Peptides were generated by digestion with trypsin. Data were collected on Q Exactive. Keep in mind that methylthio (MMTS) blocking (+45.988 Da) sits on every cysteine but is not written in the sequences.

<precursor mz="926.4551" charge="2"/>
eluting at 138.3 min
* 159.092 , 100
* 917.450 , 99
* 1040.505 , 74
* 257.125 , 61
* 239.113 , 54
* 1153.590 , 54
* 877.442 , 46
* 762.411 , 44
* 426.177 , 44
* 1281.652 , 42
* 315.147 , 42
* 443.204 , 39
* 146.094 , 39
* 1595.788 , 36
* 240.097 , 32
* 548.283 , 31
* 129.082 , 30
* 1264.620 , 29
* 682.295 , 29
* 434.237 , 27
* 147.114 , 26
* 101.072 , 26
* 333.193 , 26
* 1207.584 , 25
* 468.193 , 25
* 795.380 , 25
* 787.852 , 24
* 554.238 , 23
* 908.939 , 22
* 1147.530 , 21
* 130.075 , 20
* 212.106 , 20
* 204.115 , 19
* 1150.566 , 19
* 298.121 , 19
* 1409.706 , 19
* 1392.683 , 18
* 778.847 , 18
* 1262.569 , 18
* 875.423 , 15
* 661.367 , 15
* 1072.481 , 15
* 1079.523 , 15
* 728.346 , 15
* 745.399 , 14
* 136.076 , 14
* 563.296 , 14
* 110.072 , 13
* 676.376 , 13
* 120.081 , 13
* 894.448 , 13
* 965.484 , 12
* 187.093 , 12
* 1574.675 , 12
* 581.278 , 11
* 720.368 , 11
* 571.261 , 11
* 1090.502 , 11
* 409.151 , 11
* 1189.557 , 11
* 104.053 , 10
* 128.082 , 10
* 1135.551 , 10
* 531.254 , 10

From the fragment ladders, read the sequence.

Precursor: m/z 926.4551; charge: 2+; neutral mass: 1850.896 Da.

y fragments, read from the C-terminus, starting with one water and one proton (19.018):
y1 147.114: +128.096 = K
y2 333.193: +186.079 = W
y3 434.237: +101.044 = T
y4 548.283: +114.046 = N
y5 661.367: +113.084 = L/I
y6 762.411: +101.044 = T
y7 877.442: +115.031 = D
y8 1040.505: +163.063 = Y
y9 1153.590: +113.085 = L/I
y10 1281.652: +128.062 = Q
y11 1409.706: +128.054 = Q
y12 1595.788: +186.082 = W
Mass difference, last y ion to MH+: 256.11 = a mass that would fit Q + Q

Reading the b ions from the N-terminus, with a proton (1.007) as the start:
b2 257.125: +256.118 = a mass that would fit Q + Q
b3 443.204: +186.079 = W
b4 571.261: +128.057 = Q
b? 1090.502: +519.241 = residues not identified by this step

Putting the steps together: {256.118}WQQLYDTLNTWK. This is not a full sequence. L is written for L/I.

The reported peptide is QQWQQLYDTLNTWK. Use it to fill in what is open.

256.118 = QQ (calculated 256.117)
The peptide's calculated mass is 1850.895 Da.

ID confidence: near certain, 99%
Labelled peaks: y1 at 147.114, y2 at 333.193, y3 at 434.237, y4 at 548.283, y5 at 661.367, y6 at 762.411, y7 at 877.442, y8 at 1040.505, y9 at 1153.590, y10 at 1281.652, y11 at 1409.706, y12 at 1595.788, b2 at 257.125, b3 at 443.204, b4 at 571.261, b8 at 1090.502, y4-17 at 531.254, y10-17 at 1264.620, y11-17 at 1392.683, b2-18 at 239.113, b2-17 at 240.097, b3-17 at 426.177, b4-17 at 554.238, b5-17 at 682.295, b6-17 at 795.380, b8-18 at 1072.481, a1 at 101.072, precursor-18^2+ at 917.450, int QW at 315.147, imm Y at 136.076, imm W at 159.092